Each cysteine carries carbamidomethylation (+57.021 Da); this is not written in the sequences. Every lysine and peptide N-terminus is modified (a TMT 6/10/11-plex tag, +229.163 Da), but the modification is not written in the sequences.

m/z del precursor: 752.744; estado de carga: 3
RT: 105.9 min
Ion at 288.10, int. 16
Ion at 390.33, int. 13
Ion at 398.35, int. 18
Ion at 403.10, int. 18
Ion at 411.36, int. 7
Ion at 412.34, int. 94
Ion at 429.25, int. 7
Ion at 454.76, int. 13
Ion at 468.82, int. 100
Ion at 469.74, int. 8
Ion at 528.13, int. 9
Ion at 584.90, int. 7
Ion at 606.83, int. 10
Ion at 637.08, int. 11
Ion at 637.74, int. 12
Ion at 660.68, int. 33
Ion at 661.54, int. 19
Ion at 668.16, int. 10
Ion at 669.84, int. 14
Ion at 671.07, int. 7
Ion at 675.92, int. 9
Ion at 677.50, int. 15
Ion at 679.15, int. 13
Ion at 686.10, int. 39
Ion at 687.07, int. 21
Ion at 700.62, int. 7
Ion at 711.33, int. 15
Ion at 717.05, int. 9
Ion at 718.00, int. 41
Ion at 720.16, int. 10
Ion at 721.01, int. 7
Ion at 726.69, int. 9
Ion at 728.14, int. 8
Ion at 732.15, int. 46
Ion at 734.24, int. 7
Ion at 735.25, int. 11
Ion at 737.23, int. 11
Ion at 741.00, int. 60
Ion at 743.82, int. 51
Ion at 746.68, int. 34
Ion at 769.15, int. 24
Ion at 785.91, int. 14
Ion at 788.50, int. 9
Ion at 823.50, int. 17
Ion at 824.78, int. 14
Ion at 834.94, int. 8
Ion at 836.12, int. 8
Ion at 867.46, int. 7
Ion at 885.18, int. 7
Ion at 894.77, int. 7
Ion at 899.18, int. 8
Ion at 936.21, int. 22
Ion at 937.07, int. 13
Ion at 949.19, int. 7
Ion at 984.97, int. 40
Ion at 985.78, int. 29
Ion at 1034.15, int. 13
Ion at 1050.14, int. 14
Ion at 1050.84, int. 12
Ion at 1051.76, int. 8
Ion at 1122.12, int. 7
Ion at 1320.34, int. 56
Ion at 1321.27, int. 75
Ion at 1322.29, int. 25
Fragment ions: y2 288.10, y3 403.10, y6 720.16, y12 1320.34, y12^2 660.68, y13^2 717.05, y14^2 785.91, y15^2 836.12, b3 429.25, b4 528.13, b6 686.10, b7^2 412.34, b8 936.21, b8^2 468.82, b13^2 711.33, b14^2 769.15, b16^2 899.18, b18^2 984.97, b6-H2O 668.16, precursor-H2O^3 746.68, b6 isotope 687.07, b8 isotope 937.07
Candidate: AGAVGTHLPTSSLDIFGDLR, 0.99
Modified residues: only the fixed ones
Elemental formula: C97[13C]4H163N26[15N]O31
Calculated monoisotopic mass: 2255.2113 Da
Matched intensity: 46%
Order taken from the database: A1-A3, P9-L13, I15-F16, L19-R20

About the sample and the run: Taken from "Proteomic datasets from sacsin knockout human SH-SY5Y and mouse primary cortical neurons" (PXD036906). The sample derives from Mus musculus. Digest: trypsin. Fragmentation was done with CID. Fragment tolerance: 0.5 m/z.